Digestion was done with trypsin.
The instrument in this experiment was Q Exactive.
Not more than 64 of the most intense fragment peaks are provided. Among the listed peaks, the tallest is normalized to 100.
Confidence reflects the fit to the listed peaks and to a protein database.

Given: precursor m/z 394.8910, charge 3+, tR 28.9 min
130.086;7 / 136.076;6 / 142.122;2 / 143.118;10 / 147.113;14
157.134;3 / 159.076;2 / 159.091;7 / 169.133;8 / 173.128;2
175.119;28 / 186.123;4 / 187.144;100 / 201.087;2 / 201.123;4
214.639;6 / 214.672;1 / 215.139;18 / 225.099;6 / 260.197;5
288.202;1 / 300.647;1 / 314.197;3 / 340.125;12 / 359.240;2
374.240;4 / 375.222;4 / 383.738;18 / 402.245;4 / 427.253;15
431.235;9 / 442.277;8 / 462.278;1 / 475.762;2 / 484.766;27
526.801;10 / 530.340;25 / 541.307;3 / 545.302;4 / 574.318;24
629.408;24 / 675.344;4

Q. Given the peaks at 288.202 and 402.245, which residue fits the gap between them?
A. With a residue mass of 114.043, asparagine (N) matches the gap of 114.043.

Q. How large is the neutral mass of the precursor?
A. Neutral mass: 1181.651 Da; formula: (m/z − 1.00728) × 3.

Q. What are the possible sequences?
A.
- TIDSHVKNLR [very high]

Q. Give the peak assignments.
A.
mz,ion
175.119,y1
187.144,a2
215.139,b2
225.099,int SH
288.202,y2
340.125,int DSH
375.222,y6-NH3 2+
383.738,y6 2+
402.245,y3
427.253,y7 2+
475.762,y8-H2O 2+
484.766,y8 2+
530.340,y4
541.307,y9 2+
629.408,y5

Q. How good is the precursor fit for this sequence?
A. Calc. m/z 394.8912, error -0.4 ppm.

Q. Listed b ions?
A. b2.

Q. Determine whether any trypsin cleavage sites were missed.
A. It contains 1, located after K7.